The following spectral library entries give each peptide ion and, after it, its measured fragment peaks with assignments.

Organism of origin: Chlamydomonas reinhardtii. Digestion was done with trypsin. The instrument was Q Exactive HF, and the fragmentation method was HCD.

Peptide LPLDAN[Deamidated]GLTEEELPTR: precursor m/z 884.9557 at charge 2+
126.055	6	?
129.102	9	?
130.065	13	?
136.076	8	?
147.112	8	?
155.081	25	?
158.092	11	y1-NH3
159.091	27	?
169.097	11	?
169.134	9	?
170.060	37	?
175.119	41	y1
183.149	100	a2
187.071	10	int(DA)
197.128	16	?
199.108	13	int(PT)
211.144	58	b2
212.103	10	?
227.103	8	?
229.117	6	int(LD)
239.117	9	?
240.135	6	?
244.092	7	int(AN[Deamidated]G)
268.165	7	?
269.125	13	?
296.139	6	?
299.171	7	?
310.213	10	?
313.187	8	?
324.134	11	?
326.170	71	int(PLD)
356.192	24	y3-NH3
369.177	11	?
370.172	13	?
373.218	26	y3
397.208	11	int(PLDA)
398.167	23	?
439.254	11	b4
468.247	9	?
486.303	30	y4
512.233	12	int(PLDAN[Deamidated])
551.297	8	?
615.347	14	y5
744.388	15	y6
751.370	6	?
822.408	6	?
873.431	7	y7
919.462	64	?
961.495	10	?
974.471	20	y8
1087.563	8	y9
1089.565	10	?
1144.582	73	y10
1186.621	81	?
1187.603	12	?
1242.596	11	?
1246.618	6	?
1259.608	41	y11
1330.646	32	y12
1429.714	8	?
1445.662	24	y13
1486.727	17	?
1558.752	15	y14
1583.781	9	?
Certainty: 99%

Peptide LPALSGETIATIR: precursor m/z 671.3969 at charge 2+
97.380	19	?
101.072	6	?
102.056	5	Imm-E
110.072	9	?
114.423	4	?
115.419	4	?
120.081	12	?
129.102	10	?
130.087	7	?
130.324	4	?
136.076	14	?
141.103	12	?
147.113	5	?
155.081	21	?
159.092	9	?
169.097	24	?
175.119	16	y1
183.150	12	a2
185.091	5	?
197.129	8	?
201.087	4	?
202.085	5	?
211.144	11	b2
215.139	8	?
226.119	4	?
228.135	5	?
240.171	9	?
258.124	10	?
260.198	6	?
268.164	25	?
282.181	7	b3
286.177	5	?
287.137	6	?
342.211	6	?
396.259	6	?
414.271	100	?
522.267	5	?
540.279	14	?
543.691	5	?
603.988	4	?
640.446	5	?
674.417	7	y6
754.555	5	?
798.890	4	?
860.480	6	y8
947.509	15	y9
1060.600	8	y10
1131.631	10	y11
Certainty: 99%

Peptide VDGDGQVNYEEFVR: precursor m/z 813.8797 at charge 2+
112.087	10	Imm-R-NH3
115.086	5	?
116.070	5	?
120.081	14	Imm-F
129.102	17	?
130.065	4	?
136.076	14	Imm-Y
147.113	9	?
157.134	11	?
158.092	12	y1-NH3
159.092	18	?
169.097	11	?
169.134	11	?
173.091	5	?
175.119	100	y1
183.150	5	?
185.129	12	?
186.087	10	?
187.108	11	a2
197.128	7	?
211.143	5	?
214.118	5	?
215.103	7	b2
226.119	5	?
227.102	5	?
234.145	6	?
240.134	7	?
254.149	7	?
257.160	5	y2-NH3
271.176	5	?
272.123	6	b3
272.173	5	?
274.187	4	y2
283.143	4	?
288.084	6	int(DGD)
288.203	8	?
300.156	12	?
311.172	7	?
329.182	4	?
361.219	16	?
395.211	5	?
412.218	9	?
420.226	6	?
421.256	10	y3
425.255	5	?
498.307	5	?
508.295	7	?
526.305	10	?
550.295	7	y4
597.300	7	?
600.352	12	?
601.351	28	?
616.353	6	?
628.258	5	?
639.392	5	?
753.460	5	?
769.478	6	?
795.501	22	?
796.369	10	?
796.479	24	?
939.429	5	y7-NH3
956.445	19	y7
1055.519	7	y8
1066.478	4	?
Certainty: 99%

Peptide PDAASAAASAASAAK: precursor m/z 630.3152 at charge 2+
97.380	12	?
101.071	6	?
102.056	6	?
108.938	5	?
110.072	27	?
112.087	8	?
113.071	8	?
115.087	6	?
116.070	6	?
120.081	9	?
129.102	27	y1-H2O
130.086	10	y1-NH3
132.077	5	?
136.076	7	?
141.102	6	?
143.081	6	?
147.113	20	y1
158.092	17	?
158.499	6	?
159.076	12	?
171.112	15	?
175.104	8	?
175.119	100	?
185.092	30	a2
187.071	12	?
196.143	6	?
212.102	14	int(AAS-H2O)
213.087	81	b2
218.150	10	y2
226.119	7	?
230.112	16	int(AAS)
238.118	14	?
243.108	13	?
270.105	6	?
272.125	7	?
272.172	7	?
283.138	12	?
284.121	45	b3
289.188	9	y3
299.133	8	?
300.152	7	?
301.149	13	int(AASA)
315.202	7	?
327.166	11	?
343.160	9	?
353.148	7	?
354.178	7	?
355.171	7	?
370.168	13	?
376.218	10	y4
396.187	8	?
429.247	6	y5-H2O
430.276	7	?
441.211	7	?
443.222	7	?
447.256	12	y5
459.220	7	?
512.242	8	?
515.365	6	?
518.291	7	y6
605.322	8	y7
612.315	7	?
613.320	9	?
905.446	8	?
Certainty: 99%